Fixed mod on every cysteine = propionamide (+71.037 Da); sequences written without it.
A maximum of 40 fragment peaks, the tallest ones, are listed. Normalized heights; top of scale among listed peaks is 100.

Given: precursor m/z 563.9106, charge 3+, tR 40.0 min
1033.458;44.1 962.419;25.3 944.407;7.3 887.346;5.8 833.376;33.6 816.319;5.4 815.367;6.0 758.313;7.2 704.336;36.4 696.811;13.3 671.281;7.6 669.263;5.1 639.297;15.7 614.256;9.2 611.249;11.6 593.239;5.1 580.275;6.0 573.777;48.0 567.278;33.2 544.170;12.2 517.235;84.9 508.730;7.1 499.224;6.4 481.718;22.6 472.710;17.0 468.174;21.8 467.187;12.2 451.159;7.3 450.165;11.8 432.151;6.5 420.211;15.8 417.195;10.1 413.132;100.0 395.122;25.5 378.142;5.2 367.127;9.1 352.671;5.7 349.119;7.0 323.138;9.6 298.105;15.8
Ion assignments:
420.211  y(4)
567.278  y(5) +F
704.336  y(6) +H
352.671  y(6)^2
833.376  y(7) +E
417.195  y(7)^2
962.419  y(8) +E
481.718  y(8)^2
1033.458  y(9) +A
517.235  y(9)^2
573.777  y(10)^2 +I
639.297  y(11)^2 +M
696.811  y(12)^2 +D
298.105  b(3) +E[-18.0106]GE
413.132  b(4) +D
544.170  b(5) +M
815.367  y(7)-H2O
944.407  y(8)-H2O
472.710  y(8)-H2O^2
395.122  b(4)-H2O
467.187  int. AEEH
Putative IDs: {"E[-18.0106]GEDMIAEEHFGSEK": "45%", "EGE[-18.0106]DMIAEEHFGSEK": "40%"}
Too few site-determining ions to place the modification firmly.
Source protein: Spectrin beta chain, non-erythrocytic 1 (SPTBN1, Q01082)

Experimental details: Sample from Homo sapiens. Sample details: material: cerebral cortex; clinical group: chronic traumatic encephalopathy; extract: sarkosyl-insoluble fraction. The sample was digested using trypsin. The instrument was timsTOF Pro.